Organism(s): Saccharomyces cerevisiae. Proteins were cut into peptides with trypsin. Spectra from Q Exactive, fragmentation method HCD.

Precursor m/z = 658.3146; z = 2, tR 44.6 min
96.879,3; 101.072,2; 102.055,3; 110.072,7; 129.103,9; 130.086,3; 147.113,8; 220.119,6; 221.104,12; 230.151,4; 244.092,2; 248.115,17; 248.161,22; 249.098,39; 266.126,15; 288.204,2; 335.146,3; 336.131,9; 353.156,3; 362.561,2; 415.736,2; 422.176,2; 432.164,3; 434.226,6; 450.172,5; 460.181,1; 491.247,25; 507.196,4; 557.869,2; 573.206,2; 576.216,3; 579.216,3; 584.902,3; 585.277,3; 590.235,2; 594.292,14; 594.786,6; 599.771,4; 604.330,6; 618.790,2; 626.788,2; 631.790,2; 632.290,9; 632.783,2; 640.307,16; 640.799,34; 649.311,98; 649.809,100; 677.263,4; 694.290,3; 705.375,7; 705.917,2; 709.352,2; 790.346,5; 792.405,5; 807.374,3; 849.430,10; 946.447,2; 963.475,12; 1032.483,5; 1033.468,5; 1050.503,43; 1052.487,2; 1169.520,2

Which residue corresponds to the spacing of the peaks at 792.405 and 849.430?
Here the gap is 57.025, a match for glycine (G) with its residue mass of 57.021.

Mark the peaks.
147.113 y1 +K; 248.161 y2 +T; 434.226 y4 +GE; 491.247 y5 +G; 604.330 y6 +I; 705.375 y7 +T; 792.405 y8 +S; 849.430 y9 +G; 963.475 y10 +N; 1050.503 y11 +S; 594.292 y12(2+) +H; 266.126 b2 +QH; 353.156 b3 +S; 1169.520 b12; 129.103 y1-18; 130.086 y1-17; 230.151 y2-18; 946.447 y10-17; 1032.483 y11-18; 1033.468 y11-17; 585.277 y12-18(2+); 248.115 b2-18; 249.098 b2-17; 335.146 b3-18; 336.131 b3-17; 450.172 b4-17; 507.196 b5-17; 694.290 b7-18; 807.374 b8-18; 101.072 a1; 649.311 precursor-18(2+); 649.809 precursor-17(2+); 244.092 internal GGE; 102.055 immonium E; 110.072 immonium H

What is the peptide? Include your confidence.
QHSNGSTIGGETK
Match confidence: confident

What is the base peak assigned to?
Assignment for m/z 649.809: precursor-17(2+), i.e. the whole peptide after loss of ammonia.